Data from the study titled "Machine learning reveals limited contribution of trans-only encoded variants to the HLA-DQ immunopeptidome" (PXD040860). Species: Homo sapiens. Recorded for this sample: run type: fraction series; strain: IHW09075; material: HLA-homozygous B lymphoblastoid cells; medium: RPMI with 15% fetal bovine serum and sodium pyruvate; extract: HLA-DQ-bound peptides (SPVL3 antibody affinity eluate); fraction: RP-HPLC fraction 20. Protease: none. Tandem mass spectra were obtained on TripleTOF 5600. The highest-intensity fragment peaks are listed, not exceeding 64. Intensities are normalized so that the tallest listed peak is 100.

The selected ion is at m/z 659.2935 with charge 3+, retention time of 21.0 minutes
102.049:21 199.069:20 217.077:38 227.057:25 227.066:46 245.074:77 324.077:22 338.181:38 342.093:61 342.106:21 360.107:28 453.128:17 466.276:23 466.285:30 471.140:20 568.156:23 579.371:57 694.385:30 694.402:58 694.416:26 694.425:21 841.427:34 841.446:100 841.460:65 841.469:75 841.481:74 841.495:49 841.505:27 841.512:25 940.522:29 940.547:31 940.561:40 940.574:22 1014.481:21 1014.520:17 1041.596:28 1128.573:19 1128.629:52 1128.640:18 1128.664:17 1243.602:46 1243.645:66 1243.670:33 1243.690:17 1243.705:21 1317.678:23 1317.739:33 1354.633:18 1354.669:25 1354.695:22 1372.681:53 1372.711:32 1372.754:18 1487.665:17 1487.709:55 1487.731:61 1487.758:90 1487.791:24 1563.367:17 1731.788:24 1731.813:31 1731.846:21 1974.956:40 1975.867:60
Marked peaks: b2 at 245.07 | y10 at 1243.65 | y6 at 841.46 | b3-H2O at 342.09 | parent at 1975.87 | y4 at 579.37 | y12 at 1487.71 | y11 at 1372.68 | y9 at 1128.63 | b2-H2O at 227.07 | a2 at 217.08 | y2 at 338.18 | y5 at 694.39 | y7 at 940.52 | b3 at 360.11 | y8 at 1041.60 | y11-H2O at 1354.67 | y14 at 1731.79 | y3 at 466.28 | b4-H2O at 471.14
Interpretation: EDDEDEDSTVFDIKYR
Confidence: near certain
Alternative assignments: none in contention
Mods: none | Elemental formula: C83H122N20O36 | Calculated mass: 1974.8331 Da | Precursor mass error: +12.9 ppm | Intensity explained: 38% | Bond coverage: 13 of 15 | Taxon: Homo sapiens | Order not fixed by the main ion series: E1-D2, Y15-R16